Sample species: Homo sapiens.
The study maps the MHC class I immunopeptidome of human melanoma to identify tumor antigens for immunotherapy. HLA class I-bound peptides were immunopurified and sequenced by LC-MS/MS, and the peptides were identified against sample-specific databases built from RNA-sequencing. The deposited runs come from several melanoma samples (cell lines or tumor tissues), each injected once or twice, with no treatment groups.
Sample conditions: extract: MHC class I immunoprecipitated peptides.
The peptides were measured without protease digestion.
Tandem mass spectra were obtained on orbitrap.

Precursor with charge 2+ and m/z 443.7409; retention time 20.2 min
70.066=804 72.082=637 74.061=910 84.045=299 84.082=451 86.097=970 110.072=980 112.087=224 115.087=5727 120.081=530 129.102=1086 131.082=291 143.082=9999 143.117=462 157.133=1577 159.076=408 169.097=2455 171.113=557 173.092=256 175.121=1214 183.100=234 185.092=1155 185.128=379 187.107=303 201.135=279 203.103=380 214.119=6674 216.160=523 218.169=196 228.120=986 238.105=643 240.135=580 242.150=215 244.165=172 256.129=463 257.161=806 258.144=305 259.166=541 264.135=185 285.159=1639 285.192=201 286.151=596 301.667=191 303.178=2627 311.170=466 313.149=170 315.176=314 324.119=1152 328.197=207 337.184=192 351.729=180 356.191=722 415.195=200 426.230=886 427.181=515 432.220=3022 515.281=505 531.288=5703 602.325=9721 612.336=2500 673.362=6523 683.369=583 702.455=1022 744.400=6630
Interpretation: AAAAAVEQR (high)
Mods: none
Calculated monoisotopic mass: 885.4668 Da
Mass error: +0.5 ppm
Bonds covered: 7 of 8
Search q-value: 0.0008
Protein: Probable E3 ubiquitin-protein ligase IRF2BPL (IRF2BPL, Q9H1B7)
Protein positions: 160-168
Peaks accounted for:
70.066=804(?) 72.082=637(V immonium) 74.061=910(?) 84.045=299(E-H2O immonium) 84.082=451(?) 86.097=970(?) 110.072=980(?) 112.087=224(R-NH3 immonium) 115.087=5727(a2+) 120.081=530(?) 129.102=1086(?) 131.082=291(?) 143.082=9999(b2+) 143.117=462(internal AV-CO) 157.133=1577(?) 159.076=408(?) 169.097=2455(?) 171.113=557(internal AV) 173.092=256(?) 175.121=1214(y1+) 183.100=234(?) 185.092=1155(?) 185.128=379(?) 187.107=303(?) 201.135=279(?) 203.103=380(?) 214.119=6674(b3+) 216.160=523(?) 218.169=196(?) 228.120=986(?) 238.105=643(?) 240.135=580(?) 242.150=215(internal AAV) 244.165=172(?) 256.129=463(?) 257.161=806(a4+) 258.144=305(?) 259.166=541(?) 264.135=185(?) 285.159=1639(b4+) 285.192=201(?) 286.151=596(y2-NH3+) 301.667=191(y5++) 303.178=2627(y2+) 311.170=466(?) 313.149=170(?) 315.176=314(?) 324.119=1152(?) 328.197=207(a5+) 337.184=192(y6++) 351.729=180(?) 356.191=722(b5+) 415.195=200(y3-NH3+) 426.230=886(?) 427.181=515(?) 432.220=3022(y3+) 515.281=505(?) 531.288=5703(y4+) 602.325=9721(y5+) 612.336=2500(?) 673.362=6523(y6+) 683.369=583(?) 702.455=1022(?) 744.400=6630(y7+)